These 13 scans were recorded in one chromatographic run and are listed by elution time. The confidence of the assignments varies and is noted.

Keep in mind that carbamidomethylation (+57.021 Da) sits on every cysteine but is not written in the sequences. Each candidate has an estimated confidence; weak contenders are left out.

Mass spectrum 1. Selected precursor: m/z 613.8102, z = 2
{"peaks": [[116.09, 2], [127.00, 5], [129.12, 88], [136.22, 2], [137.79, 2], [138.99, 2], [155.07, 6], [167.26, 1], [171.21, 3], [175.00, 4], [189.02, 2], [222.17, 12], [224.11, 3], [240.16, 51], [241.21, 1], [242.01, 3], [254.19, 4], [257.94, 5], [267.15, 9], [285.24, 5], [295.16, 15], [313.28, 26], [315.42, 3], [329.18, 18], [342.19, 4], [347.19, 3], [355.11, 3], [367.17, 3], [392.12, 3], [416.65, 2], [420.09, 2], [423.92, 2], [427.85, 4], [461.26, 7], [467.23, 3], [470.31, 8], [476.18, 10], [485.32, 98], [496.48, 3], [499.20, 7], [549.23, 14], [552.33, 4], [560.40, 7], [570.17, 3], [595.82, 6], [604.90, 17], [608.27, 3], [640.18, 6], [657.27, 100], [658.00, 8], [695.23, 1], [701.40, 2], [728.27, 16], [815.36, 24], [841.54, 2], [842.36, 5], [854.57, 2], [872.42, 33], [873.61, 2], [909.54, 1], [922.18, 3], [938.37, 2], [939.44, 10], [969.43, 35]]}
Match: EKPGSAPSGGPSR
ID confidence: 0.99
Fragment ions:
175.00: y1
240.16: b2-H2O
329.18: y7²⁺
342.19: y3-NH3
355.11: b3
476.18: y11-H2O²⁺
485.32: y11²⁺
499.20: b5
549.23: y12²⁺
552.33: b6-H2O
570.17: b6
604.90: p-H2O²⁺
640.18: y7-NH3
657.27: y7
728.27: y8
815.36: y9
872.42: y10
873.61: y10 iso1
969.43: y11

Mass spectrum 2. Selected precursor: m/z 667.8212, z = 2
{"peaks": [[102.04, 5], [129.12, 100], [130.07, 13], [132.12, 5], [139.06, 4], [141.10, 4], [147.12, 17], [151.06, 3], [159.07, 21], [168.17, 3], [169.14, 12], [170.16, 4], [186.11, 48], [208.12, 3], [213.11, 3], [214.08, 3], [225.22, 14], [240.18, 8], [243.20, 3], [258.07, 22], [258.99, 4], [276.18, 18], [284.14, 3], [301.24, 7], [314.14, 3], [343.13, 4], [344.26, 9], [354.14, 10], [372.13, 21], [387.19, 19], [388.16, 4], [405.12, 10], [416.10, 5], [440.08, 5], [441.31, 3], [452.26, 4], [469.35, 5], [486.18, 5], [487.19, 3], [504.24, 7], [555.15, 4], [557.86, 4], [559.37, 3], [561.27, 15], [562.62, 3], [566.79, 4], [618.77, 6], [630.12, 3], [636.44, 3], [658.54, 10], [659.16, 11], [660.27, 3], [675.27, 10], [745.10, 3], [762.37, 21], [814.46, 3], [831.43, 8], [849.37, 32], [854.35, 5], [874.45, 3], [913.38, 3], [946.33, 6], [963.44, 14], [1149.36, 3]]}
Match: GKWNSSNGVEEK
ID confidence: 0.99
Fragment ions:
129.12: y1-H2O
147.12: y1
159.07: immonium W
168.17: b2-H2O
169.14: b2-NH3
186.11: b2
258.07: y2-H2O
276.18: y2
344.26: a3
354.14: b3-H2O
372.13: b3
387.19: y3-H2O
405.12: y3
469.35: b4-NH3
504.24: y4
561.27: y5
660.27: b6
675.27: y6
762.37: y7
814.46: b8-NH3
849.37: y8
913.38: b9-NH3
946.33: y9-NH3
963.44: y9

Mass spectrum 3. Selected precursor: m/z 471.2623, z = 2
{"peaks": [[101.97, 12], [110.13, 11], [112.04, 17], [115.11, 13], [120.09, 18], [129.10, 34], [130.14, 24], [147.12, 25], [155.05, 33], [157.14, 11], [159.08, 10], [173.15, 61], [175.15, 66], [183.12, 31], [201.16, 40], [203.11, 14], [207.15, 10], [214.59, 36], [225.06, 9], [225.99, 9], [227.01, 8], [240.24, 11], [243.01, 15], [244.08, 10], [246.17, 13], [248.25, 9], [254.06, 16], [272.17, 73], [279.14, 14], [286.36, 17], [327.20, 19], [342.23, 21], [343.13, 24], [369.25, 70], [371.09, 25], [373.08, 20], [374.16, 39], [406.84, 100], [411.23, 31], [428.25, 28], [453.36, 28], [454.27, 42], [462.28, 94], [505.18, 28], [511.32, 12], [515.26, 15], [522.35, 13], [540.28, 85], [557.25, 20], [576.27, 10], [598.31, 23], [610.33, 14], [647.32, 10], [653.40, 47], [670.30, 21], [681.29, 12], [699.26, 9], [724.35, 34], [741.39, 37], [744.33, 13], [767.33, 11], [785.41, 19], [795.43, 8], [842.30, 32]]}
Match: EAALERPR
ID confidence: 0.99
Fragment ions:
101.97: a1
157.14: y1-H2O
173.15: a2
175.15: y1
183.12: b2-H2O
201.16: b2
254.06: b3-H2O
272.17: y2 or b3
279.14: y4²⁺
406.84: y7²⁺
428.25: y3
462.28: p-H2O²⁺
557.25: y4
670.30: b6 or y5
741.39: y6
767.33: b7
795.43: y7-NH3

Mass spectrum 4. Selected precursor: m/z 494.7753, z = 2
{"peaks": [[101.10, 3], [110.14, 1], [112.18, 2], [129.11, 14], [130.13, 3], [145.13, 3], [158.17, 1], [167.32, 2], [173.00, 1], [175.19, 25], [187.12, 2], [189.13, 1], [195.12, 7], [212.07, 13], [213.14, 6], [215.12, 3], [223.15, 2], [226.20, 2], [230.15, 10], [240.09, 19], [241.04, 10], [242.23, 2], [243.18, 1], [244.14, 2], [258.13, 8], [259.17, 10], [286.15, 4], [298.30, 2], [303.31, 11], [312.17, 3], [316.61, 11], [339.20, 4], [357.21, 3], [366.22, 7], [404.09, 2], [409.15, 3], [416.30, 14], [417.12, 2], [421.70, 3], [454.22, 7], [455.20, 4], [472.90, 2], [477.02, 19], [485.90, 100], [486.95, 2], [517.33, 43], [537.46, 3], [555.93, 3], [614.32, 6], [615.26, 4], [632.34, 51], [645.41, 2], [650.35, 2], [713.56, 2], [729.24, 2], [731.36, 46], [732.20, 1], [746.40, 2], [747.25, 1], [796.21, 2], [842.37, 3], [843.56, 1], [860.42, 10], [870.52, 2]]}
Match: QEVDTLKR
ID confidence: 0.99
Fragment ions:
101.10: a1
175.19: y1
230.15: a2
240.09: b2-H2O
258.13: b2
259.17: y4²⁺
286.15: y2-NH3
303.31: y2
316.61: y5²⁺
339.20: b3-H2O
357.21: b3
366.22: y6²⁺
416.30: y3
417.12: y3 iso1
454.22: b4-H2O
485.90: p-H2O²⁺
517.33: y4
614.32: y5-H2O
632.34: y5
731.36: y6
732.20: y6 iso1
842.37: y7-H2O
843.56: y7-H2O iso1
860.42: y7

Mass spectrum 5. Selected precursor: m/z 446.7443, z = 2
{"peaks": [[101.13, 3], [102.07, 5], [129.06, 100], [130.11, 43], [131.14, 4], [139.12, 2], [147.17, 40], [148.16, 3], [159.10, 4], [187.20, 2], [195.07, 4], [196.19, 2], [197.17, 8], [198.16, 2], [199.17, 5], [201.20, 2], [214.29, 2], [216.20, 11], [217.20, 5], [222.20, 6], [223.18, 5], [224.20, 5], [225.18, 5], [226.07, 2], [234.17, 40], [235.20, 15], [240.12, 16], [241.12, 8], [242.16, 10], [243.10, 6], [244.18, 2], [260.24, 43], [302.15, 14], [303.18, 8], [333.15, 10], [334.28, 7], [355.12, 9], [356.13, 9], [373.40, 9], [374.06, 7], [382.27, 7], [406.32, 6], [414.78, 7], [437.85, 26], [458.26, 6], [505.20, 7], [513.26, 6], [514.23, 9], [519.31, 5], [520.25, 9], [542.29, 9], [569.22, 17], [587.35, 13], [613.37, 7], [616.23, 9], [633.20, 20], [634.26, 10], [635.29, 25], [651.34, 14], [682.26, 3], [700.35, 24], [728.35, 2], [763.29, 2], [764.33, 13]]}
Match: KEDM(ox)LLK
ID confidence: 0.60
Close rivals: KLEM(ox)DLK - 0.40
The evidence is split between these peptides.
Fragment ions (first sequence):
101.13: a1
129.06: y1-H2O
147.17: y1
240.12: b2-H2O
242.16: y2-H2O
260.24: y2
355.12: b3-H2O
373.40: y3
437.85: p-H2O²⁺
520.25: b4 or y4
616.23: b5-NH3
633.20: b5
634.26: b5 iso1
635.29: y5
764.33: y6

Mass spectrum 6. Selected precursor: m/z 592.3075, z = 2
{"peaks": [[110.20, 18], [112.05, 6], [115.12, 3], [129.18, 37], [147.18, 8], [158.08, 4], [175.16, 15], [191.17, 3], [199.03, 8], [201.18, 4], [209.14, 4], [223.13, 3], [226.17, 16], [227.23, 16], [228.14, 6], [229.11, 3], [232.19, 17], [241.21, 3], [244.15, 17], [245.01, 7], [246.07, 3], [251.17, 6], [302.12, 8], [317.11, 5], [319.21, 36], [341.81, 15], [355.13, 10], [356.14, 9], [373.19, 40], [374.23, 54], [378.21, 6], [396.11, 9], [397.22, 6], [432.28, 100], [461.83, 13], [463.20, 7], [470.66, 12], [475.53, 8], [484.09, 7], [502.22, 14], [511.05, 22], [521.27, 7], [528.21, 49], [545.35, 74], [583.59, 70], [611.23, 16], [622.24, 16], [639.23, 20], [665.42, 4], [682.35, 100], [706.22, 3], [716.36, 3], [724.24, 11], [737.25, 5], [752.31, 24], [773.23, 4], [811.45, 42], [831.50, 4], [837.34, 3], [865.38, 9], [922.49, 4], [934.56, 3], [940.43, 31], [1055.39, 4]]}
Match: KDEEHILSGR
ID confidence: 0.99
Fragment ions:
110.20: immonium H
158.08: y1-NH3
175.16: y1
226.17: b2-H2O
227.23: b2-NH3
232.19: y2
244.15: b2
302.12: y3-NH3
319.21: y3
341.81: y6²⁺
355.13: b3-H2O
373.19: b3
432.28: y4
461.83: y8-H2O²⁺
470.66: y8²⁺
484.09: b4-H2O
502.22: b4
528.21: y9²⁺
545.35: y5
583.59: p-H2O²⁺
622.24: b5-NH3
639.23: b5
665.42: y6-NH3
682.35: y6
752.31: b6
811.45: y7
865.38: b7
922.49: y8-H2O
934.56: b8-H2O
940.43: y8
1055.39: y9

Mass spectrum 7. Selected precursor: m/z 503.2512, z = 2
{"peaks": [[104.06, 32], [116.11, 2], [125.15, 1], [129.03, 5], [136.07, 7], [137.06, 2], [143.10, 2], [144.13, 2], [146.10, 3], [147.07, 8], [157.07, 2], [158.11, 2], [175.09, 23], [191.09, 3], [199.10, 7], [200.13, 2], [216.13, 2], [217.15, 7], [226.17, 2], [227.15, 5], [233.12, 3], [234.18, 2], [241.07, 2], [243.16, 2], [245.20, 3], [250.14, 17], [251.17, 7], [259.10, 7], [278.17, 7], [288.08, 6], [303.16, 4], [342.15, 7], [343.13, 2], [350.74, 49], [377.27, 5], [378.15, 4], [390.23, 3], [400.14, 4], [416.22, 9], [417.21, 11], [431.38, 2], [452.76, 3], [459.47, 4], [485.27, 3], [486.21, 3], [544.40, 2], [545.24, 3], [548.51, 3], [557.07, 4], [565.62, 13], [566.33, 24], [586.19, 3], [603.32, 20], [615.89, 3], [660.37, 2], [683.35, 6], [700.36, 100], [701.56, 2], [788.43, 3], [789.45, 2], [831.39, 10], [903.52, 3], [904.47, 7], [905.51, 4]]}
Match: SSMPWNKR
ID confidence: 0.99
Fragment ions:
104.06: immonium M
147.07: a2
175.09: b2 or y1
278.17: a3
288.08: b3-H2O
303.16: y2
350.74: y5²⁺
416.22: y6²⁺ or b7²⁺
417.21: y3
603.32: y4
683.35: y5-NH3
700.36: y5
701.56: y5 iso1
831.39: y6 or b7

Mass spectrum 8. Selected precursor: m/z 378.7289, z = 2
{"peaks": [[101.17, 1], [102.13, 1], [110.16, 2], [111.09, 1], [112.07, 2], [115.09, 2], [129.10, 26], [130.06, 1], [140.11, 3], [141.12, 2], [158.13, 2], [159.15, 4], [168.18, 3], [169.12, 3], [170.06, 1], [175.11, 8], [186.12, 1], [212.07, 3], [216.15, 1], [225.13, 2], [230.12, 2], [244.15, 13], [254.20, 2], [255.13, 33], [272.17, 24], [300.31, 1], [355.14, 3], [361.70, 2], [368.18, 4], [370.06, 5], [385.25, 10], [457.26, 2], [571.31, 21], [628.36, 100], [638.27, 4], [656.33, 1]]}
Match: AGSRLPR
ID confidence: 0.95
Fragment ions:
129.10: b2
158.13: y1-NH3
175.11: y1
255.13: y2-NH3
272.17: y2
355.14: b4-NH3
368.18: y3-NH3
385.25: y3
628.36: y5

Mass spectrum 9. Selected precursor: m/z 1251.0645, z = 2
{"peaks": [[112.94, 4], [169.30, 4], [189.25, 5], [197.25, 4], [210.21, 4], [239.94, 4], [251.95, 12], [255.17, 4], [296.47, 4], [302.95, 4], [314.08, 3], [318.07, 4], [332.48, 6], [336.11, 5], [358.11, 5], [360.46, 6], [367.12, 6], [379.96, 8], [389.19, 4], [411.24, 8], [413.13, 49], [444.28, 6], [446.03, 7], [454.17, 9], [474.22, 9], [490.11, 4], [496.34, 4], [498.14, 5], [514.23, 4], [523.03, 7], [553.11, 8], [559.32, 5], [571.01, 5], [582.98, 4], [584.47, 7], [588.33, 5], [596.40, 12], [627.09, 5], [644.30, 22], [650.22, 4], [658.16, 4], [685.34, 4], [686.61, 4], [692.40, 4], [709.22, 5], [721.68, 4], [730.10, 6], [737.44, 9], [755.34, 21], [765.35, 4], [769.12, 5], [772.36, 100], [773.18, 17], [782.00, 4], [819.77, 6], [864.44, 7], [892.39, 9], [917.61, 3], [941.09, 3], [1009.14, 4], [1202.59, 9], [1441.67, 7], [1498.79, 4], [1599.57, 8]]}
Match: SEDGTPAEDGTPAATGGSQPPSMGRK
ID confidence: 0.90
Fragment ions:
314.08: b3-H2O
389.19: b4
474.22: y4-NH3
490.11: b5
559.32: a6
658.16: b7
755.34: y7-NH3
769.12: b8-H2O
772.36: y7
773.18: y7 iso1
1202.59: y12
1441.67: y15
1599.57: y17

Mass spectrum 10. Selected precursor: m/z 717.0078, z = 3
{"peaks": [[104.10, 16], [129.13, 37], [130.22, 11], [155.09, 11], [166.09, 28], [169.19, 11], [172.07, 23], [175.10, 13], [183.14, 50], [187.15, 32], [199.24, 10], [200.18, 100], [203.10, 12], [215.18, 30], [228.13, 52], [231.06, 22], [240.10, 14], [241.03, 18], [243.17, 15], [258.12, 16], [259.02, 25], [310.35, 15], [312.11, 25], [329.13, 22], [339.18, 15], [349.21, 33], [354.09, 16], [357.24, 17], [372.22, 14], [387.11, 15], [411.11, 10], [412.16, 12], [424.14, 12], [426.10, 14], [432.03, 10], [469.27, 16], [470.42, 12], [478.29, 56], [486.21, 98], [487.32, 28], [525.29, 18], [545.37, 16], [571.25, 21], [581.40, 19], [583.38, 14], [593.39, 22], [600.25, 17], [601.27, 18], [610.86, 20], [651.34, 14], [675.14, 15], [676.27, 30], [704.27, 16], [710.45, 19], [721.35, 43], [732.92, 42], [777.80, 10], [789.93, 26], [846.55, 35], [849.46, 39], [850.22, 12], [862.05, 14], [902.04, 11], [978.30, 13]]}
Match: AQEELNLMLEEKQDESSR
ID confidence: 0.99
Fragment ions:
104.10: immonium M
172.07: a2
175.10: y1 or y3²⁺
183.14: b2-NH3
200.18: b2
312.11: b3-NH3
329.13: b3
349.21: y3
478.29: y4
571.25: b5
593.39: y5
610.86: y10²⁺
676.27: y11²⁺
721.35: y6
732.92: y12²⁺
789.93: y13²⁺
846.55: y14²⁺
849.46: y7

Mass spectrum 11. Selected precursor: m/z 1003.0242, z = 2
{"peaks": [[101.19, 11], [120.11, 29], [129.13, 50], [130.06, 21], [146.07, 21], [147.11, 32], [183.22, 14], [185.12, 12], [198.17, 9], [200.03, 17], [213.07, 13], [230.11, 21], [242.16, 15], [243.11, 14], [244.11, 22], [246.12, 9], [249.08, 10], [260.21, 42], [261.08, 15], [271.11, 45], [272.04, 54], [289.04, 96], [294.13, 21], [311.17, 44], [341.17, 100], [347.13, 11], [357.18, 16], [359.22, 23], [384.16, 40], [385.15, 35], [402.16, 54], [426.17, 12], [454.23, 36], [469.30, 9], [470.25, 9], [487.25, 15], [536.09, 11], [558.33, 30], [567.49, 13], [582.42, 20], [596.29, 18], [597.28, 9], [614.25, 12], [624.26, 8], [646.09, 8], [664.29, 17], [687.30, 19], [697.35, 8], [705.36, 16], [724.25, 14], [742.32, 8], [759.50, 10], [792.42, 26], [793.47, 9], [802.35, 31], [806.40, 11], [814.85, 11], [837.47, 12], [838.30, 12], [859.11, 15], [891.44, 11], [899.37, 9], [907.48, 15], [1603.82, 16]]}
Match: QCLPDQLKDTTFAQVLK
ID confidence: 0.99
Fragment ions:
101.19: a1
120.11: immonium F
129.13: y1-H2O
147.11: y1
242.16: y2-H2O
260.21: y2
271.11: b2-H2O
272.04: b2-NH3
289.04: b2
341.17: y3-H2O
359.22: y3
384.16: b3-H2O
402.16: b3
454.23: y8²⁺
469.30: y4-H2O
487.25: y4
558.33: y5
596.29: b5-H2O
614.25: b5
687.30: y6-H2O or y12-H2O²⁺
705.36: y6
724.25: b6-H2O
742.32: b6
802.35: y14²⁺
806.40: y7
837.47: b7-H2O
838.30: b7-NH3
859.11: y15²⁺
907.48: y8
1603.82: y14

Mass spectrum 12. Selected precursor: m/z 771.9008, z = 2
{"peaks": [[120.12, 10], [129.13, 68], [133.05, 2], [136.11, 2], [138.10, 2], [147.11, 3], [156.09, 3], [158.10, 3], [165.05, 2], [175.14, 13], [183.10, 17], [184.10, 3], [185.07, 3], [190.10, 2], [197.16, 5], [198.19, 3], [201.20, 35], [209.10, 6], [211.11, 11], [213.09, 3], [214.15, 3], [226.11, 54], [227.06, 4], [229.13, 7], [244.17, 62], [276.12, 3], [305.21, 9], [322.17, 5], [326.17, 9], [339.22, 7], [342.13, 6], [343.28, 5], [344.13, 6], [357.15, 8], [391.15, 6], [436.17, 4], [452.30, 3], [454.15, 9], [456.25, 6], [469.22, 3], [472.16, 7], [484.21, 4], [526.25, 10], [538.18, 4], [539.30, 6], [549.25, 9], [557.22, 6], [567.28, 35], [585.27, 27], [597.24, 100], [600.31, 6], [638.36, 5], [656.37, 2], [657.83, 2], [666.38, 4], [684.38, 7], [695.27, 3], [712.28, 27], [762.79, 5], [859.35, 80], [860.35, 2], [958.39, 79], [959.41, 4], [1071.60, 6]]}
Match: EVDKIVFDAGFFR
ID confidence: 0.99
Fragment ions:
120.12: immonium F
158.10: y1-NH3
175.14: y1
201.20: a2
211.11: b2-H2O
229.13: b2
305.21: y2-NH3
322.17: y2
326.17: b3-H2O
344.13: b3
357.15: y6²⁺
454.15: b4-H2O
469.22: y3
472.16: b4
526.25: y4
557.22: a5
567.28: b5-H2O
585.27: b5
597.24: y5
600.31: y10²⁺
656.37: a6
657.83: y11²⁺
666.38: b6-H2O
684.38: b6
695.27: y6-NH3
712.28: y6
859.35: y7
860.35: y7 iso1
958.39: y8
959.41: y8 iso1
1071.60: y9

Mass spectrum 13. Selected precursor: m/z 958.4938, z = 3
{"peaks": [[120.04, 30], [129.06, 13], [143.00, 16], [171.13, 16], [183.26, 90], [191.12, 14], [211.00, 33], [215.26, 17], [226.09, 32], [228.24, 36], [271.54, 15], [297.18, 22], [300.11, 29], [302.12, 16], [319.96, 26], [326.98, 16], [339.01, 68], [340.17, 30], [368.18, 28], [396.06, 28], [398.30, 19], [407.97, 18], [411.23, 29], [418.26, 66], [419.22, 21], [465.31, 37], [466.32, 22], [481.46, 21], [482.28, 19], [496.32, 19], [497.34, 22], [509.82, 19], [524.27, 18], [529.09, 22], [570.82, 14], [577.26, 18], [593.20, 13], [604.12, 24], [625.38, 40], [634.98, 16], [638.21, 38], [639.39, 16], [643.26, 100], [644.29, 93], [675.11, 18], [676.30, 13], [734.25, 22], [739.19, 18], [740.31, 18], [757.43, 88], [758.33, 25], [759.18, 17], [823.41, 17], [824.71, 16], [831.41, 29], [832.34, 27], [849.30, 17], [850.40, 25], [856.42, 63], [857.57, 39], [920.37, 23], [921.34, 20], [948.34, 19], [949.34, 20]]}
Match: DRSSGTASSVAFTPLQGLEIVNPQAAEK
ID confidence: 0.90
Fragment ions:
120.04: immonium F
129.06: y1-H2O
418.26: y4
419.22: y4 iso1
604.12: b6
643.26: y6
740.31: y7-NH3
757.43: y7
758.33: y7 iso1
849.30: b9
856.42: y8
857.57: y8 iso1
920.37: y27³⁺ or a10
948.34: b10

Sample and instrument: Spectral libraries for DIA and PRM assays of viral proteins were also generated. Digested with trypsin. MS instrument: Orbitrap Fusion Lumos. Low-resolution MS/MS; allow 0.5 m/z on fragment masses.